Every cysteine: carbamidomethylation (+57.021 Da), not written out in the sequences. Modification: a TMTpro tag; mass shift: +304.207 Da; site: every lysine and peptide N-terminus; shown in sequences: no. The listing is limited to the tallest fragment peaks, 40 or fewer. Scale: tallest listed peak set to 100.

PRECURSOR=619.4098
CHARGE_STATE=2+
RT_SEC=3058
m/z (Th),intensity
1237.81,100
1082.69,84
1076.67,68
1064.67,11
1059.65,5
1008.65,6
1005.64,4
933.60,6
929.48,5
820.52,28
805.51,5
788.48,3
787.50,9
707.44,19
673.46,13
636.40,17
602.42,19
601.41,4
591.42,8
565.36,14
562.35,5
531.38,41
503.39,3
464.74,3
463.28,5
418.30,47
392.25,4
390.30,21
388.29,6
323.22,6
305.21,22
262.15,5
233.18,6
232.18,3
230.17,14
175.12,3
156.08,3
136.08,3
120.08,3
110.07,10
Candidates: {"ILAAGGK": 0.99}
PTMs: only the fixed ones; Elemental formula: C44[13C]14H102N10[15N]4O14; Calculated monoisotopic mass: 1236.8051 Da; Share of listed intensity explained: 55%; Taxon: Rattus norvegicus; Precursor neutral mass: 1236.805 Da
Assignments: 1237.81 (precursor) | 418.30 (b1) | 531.38 (b2) | 820.52 (y6) | 305.21 (intact tag) | 390.30 (a1) | 602.42 (b3) | 707.44 (y5) | 636.40 (y4) | 565.36 (y3) | 673.46 (b4) | 787.50 (b6) | 503.39 (a2)

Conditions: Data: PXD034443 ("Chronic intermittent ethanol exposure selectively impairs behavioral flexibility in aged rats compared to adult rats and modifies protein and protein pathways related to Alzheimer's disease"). The sample under study is from Rattus norvegicus. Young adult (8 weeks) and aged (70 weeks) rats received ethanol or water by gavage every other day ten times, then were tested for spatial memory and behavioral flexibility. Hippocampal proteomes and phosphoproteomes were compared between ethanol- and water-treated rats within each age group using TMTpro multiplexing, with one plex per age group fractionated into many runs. Experimental condition: material: hippocampus; time: young adult (8 weeks old at start); tmt mix: ethanol gavage and water gavage rats; fraction: 19. Proteolysis was carried out with trypsin. Data acquired on Q Exactive HF.